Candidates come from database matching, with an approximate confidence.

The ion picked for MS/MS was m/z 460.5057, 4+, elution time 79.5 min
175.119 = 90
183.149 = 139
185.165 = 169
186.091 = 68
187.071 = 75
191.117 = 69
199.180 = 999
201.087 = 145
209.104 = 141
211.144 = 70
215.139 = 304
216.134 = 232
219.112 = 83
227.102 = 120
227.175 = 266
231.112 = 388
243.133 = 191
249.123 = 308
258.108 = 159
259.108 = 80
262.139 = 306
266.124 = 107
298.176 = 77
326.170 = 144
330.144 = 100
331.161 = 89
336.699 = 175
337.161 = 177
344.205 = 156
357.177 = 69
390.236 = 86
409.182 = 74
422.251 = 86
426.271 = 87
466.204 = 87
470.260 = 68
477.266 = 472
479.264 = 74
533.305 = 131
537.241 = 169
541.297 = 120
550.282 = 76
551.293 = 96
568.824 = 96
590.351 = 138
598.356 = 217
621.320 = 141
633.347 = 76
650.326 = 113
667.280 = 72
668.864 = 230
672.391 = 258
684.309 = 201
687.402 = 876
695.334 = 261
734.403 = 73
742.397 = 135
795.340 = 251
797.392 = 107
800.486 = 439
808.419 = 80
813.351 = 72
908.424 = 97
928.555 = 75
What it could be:
1. LLEFAEAHQIPISKDK | firm
Formula: C84H135N21O25; Matched intensity: 59%; Bonds covered: 12 of 15; Species: Ruegeria pomeroyi; Order not fixed by the main ion series: H8-Q9, D15-K16
Fragment ions: 183.149 is IP-CO internal | 191.117 is FA-CO internal | 199.180 is a2 | 201.087 is AE internal | 209.104 is AH internal | 211.144 is IP internal | 215.139 is LE-CO internal | 216.134 is SK internal | 219.112 is FA internal | 227.175 is b2 | 243.133 is LE internal | 262.139 is y2 | 266.124 is HQ internal | 298.176 is PIS internal | 331.161 is SKD internal | 337.161 is AHQ internal | 344.205 is y6++ | 390.236 is y3 | 409.182 is AEAH internal | 426.271 is PISK internal | 466.204 is EAHQ internal | 477.266 is y4 | 533.305 is y9++ | 541.297 is PISKD internal | 568.824 is y10++ | 590.351 is y5 | 633.347 is y11++ | 668.864 is y12++ | 687.402 is y6 | 742.397 is y13++ | 800.486 is y7

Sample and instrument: The study covers Alteromonas macleodii and Ruegeria pomeroyi DSS-3. Recorded for this sample: strain: DSS-3; material: cells; medium: acetate. The proteins had been digested by trypsin. The data come from Orbitrap Fusion.